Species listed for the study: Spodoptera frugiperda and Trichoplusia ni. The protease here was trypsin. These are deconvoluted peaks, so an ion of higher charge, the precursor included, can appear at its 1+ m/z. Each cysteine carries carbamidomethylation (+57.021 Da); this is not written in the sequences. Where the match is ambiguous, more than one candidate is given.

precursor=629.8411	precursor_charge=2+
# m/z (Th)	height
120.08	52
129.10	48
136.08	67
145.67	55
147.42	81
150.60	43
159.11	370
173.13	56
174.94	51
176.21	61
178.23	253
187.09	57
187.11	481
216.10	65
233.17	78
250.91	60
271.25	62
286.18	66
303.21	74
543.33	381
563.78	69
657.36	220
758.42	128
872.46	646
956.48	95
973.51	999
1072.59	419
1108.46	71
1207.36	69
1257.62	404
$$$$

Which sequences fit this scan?
SVVTNTNPASIR
Chance of being right: 99%

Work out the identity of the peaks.
* 973.51 = y(9)
* 872.46 = y(8)
* 187.11 = b(2)
* 543.33 = y(5)
* 159.11 = a(2)
* 657.36 = y(6)
* 758.42 = y(7)
* 956.48 = y(9)-NH3
* 286.18 = b(3)
* 216.10 = int(TN)